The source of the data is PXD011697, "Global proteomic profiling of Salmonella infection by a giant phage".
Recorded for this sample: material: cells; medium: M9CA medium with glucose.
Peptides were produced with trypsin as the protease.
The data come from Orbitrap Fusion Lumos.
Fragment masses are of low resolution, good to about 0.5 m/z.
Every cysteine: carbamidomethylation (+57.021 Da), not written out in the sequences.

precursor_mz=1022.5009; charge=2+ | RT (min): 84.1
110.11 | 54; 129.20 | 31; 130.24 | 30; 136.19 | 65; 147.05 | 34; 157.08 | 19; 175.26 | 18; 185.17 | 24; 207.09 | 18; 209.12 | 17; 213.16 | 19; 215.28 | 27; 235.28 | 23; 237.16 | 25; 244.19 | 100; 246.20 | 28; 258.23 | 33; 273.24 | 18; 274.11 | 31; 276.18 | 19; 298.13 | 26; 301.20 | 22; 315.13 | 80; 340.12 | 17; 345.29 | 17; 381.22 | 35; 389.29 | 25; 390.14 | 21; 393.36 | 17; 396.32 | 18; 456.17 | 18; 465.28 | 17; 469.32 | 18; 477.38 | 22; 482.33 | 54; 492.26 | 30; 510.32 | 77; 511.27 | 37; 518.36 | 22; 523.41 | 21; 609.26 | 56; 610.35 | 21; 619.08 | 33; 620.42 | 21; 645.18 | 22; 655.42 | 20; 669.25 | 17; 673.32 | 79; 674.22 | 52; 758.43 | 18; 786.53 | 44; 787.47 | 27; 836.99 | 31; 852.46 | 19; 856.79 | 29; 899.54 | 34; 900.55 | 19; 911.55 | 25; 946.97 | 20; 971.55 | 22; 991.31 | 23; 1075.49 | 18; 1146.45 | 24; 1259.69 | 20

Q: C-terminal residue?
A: Lysine, written K.

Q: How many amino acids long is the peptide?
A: Peptide length = 17 residues.

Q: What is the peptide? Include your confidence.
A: TGDVHYILAYEYTELEK
P(correct): 99%

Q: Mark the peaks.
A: 110.11 is H immonium; 129.20 is y1-18; 136.19 is Y immonium; 147.05 is y1; 246.20 is a3; 274.11 is b3; 276.18 is y2; 345.29 is a4; 389.29 is y3; 482.33 is a5; 492.26 is b5-18; 510.32 is b5; 518.36 is y4; 619.08 is y5; 645.18 is a6; 655.42 is b6-18; 673.32 is b6; 758.43 is a7; 786.53 is b7; 787.47 is b7 13C; 899.54 is b8; 900.55 is b8 13C; 911.55 is y7

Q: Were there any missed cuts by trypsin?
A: No, none.

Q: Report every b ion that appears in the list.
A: b3, b5, b6, b7 and b8.